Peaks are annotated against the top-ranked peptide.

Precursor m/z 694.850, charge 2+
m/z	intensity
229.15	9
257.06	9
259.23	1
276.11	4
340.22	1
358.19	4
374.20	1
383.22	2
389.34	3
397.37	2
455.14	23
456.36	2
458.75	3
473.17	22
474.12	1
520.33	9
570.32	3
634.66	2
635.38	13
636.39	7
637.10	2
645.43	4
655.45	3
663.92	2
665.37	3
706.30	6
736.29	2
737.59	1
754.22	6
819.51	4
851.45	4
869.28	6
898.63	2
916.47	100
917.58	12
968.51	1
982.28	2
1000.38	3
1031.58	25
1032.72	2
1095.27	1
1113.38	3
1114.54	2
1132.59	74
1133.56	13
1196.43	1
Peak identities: 229.15 a2 | 257.06 b2 | 276.11 y2 | 340.22 b3-H2O | 358.19 b3 | 389.34 y3 | 455.14 b4-H2O | 458.75 y8 2+ | 473.17 b4 | 474.12 b4 iso1 | 520.33 y4 | 570.32 b5 | 635.38 y5 | 636.39 y5 iso1 | 655.45 a6 | 665.37 b6-H2O | 706.30 y6 | 736.29 b7-H2O | 754.22 b7 | 819.51 y7 | 851.45 b8-H2O | 869.28 b8 | 898.63 y8-H2O | 916.47 y8 | 917.58 y8 iso1 | 982.28 b9-H2O | 1000.38 b9 | 1031.58 y9 | 1032.72 y9 iso1 | 1113.38 b10 | 1132.59 y10 | 1133.56 y10 iso1
Top hit: (+26)-VMTDPIADMLTR
Conf.: uncertain

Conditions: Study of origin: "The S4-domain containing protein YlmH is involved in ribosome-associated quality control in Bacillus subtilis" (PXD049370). Organism of origin: Bacillus subtilis subsp. subtilis str. 168. Conditions of this sample: strain: 168; material: cells; medium: LB; extract: anti-FLAG affinity pull-down, in-gel tryptic digest. Digestion protease: trypsin. Mass spectrometer used: Q Exactive Plus. Fragment m/z values are accurate only to about 0.5.